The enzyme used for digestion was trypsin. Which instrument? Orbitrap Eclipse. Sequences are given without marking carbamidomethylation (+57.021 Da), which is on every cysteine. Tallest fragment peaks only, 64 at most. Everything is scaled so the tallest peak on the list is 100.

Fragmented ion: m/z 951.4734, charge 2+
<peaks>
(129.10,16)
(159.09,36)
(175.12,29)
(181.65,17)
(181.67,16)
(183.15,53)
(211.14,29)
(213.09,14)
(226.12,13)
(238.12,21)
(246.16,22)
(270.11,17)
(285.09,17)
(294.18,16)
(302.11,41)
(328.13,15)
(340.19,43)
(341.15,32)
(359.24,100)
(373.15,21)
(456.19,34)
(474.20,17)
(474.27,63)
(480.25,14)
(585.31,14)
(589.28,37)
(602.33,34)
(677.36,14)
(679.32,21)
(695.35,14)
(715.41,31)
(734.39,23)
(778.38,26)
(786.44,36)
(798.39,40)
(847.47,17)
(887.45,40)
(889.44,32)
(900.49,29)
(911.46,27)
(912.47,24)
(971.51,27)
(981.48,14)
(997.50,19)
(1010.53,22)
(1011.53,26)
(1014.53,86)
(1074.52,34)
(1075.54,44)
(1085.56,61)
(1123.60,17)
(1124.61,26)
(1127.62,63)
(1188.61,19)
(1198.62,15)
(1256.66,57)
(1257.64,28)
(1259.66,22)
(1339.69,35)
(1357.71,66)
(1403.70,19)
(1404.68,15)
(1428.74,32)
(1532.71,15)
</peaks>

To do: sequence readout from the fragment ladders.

The neutral mass is 1900.932 Da for the 2+ precursor at m/z 951.4734.

Beginning at water plus a proton (19.018), read the y ions from the C-terminus:
y1 175.12: +156.10 = R
y2 246.16: +71.04 = A
y3 359.24: +113.08 = L/I
y4 474.27: +115.03 = a mass that would fit D
y5 602.33: +128.06 = Q
y6 715.41: +113.08 = L/I
y7 786.44: +71.03 = A
y8 900.49: +114.05 = N
y9 1014.53: +114.04 = N
y10 1127.62: +113.09 = L/I
y11 1256.66: +129.04 = E
y12 1357.71: +101.05 = T
y13 1428.74: +71.03 = A
The whole peptide (MH+) lies 473.20 above the last y ion, matching residues left unassigned

The b ions, taken from the N-terminus, build up from a proton (1.007):
b2 302.11: +301.10 = a mass that would fit D + W
b3 373.15: +71.04 = A
b4 474.20: +101.05 = T

These singly charged ions give only part of the sequence: [gap 301.10]ATATELNNALQ[gap 115.03]LAR. I and L are not distinguished.

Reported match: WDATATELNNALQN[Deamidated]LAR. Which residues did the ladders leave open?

WD accounts for the 301.10 gap (calc. 301.106).
N[Deamidated] accounts for the 115.03 gap (calc. 115.027).
Its calculated mass is 1900.928 Da, and the precursor gives 1900.932.

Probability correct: 99%
Fragment matches: 159.09 is imm. W; 175.12 is y1; 246.16 is y2; 302.11 is b2; 359.24 is y3; 373.15 is b3; 456.19 is b4-H2O; 474.20 is b4; 474.27 is y4; 585.31 is y5-NH3; 602.33 is y5; 715.41 is y6; 786.44 is y7; 900.49 is y8; 997.50 is y9-NH3; 1014.53 is y9; 1127.62 is y10; 1256.66 is y11; 1339.69 is y12-H2O; 1357.71 is y12; 1428.74 is y13